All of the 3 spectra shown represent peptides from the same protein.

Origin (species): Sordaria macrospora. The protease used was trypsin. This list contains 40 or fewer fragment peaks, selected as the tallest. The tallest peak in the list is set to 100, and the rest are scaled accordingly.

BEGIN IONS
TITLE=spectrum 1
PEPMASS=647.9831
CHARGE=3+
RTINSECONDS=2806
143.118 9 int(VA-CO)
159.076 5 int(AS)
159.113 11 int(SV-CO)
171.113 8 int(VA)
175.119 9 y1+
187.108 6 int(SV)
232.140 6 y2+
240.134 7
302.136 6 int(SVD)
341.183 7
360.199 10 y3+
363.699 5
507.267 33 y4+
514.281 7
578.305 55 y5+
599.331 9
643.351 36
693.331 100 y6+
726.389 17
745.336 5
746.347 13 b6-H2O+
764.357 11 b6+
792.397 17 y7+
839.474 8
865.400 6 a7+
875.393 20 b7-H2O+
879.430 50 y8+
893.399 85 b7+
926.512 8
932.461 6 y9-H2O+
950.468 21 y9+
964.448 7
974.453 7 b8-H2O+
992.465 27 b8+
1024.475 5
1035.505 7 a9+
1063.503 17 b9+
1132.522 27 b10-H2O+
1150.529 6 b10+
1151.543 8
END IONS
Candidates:
1. ESYREVEVASVDAFQGR (confidence 0.99)

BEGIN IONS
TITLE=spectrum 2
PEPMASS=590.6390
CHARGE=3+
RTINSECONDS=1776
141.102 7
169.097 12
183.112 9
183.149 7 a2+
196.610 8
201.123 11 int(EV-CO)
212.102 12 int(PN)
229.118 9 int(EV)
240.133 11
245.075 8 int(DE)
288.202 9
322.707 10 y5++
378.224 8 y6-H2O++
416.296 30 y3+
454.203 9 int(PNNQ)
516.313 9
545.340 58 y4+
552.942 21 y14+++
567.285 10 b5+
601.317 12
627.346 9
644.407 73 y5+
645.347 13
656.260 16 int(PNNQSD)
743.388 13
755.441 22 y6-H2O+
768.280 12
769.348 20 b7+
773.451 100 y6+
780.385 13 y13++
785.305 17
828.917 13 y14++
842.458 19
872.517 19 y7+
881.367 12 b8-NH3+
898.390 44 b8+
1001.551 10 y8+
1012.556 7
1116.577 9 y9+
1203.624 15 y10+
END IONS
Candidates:
1. IPNNQSDEVEVELRK (confidence 0.99)

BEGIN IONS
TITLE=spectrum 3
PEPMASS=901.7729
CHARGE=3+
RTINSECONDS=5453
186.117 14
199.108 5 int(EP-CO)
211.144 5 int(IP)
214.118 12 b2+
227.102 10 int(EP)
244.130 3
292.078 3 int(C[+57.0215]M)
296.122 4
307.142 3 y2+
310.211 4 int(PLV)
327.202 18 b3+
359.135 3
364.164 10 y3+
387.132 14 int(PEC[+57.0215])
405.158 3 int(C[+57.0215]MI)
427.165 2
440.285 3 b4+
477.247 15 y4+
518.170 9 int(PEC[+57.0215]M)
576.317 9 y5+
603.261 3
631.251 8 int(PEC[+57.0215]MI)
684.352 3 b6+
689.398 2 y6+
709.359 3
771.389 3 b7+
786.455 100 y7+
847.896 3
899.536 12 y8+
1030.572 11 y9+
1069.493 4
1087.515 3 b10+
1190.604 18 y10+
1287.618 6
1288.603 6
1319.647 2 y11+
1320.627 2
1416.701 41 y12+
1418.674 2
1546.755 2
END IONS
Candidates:
1. NVLIDESTQSAEPEC[+57.0215]MIPLVLGC[+57.0215]K (confidence 0.99)

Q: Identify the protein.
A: Upf1 domain-containing protein (SMACR_07821, A0A8S8ZTA6).

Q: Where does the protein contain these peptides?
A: IPNNQSDEVEVELRK (365-379), NVLIDESTQSAEPECMIPLVLGCK (617-640), ESYREVEVASVDAFQGR (801-817).

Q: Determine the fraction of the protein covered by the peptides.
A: Coverage 5% (56/1093 residues).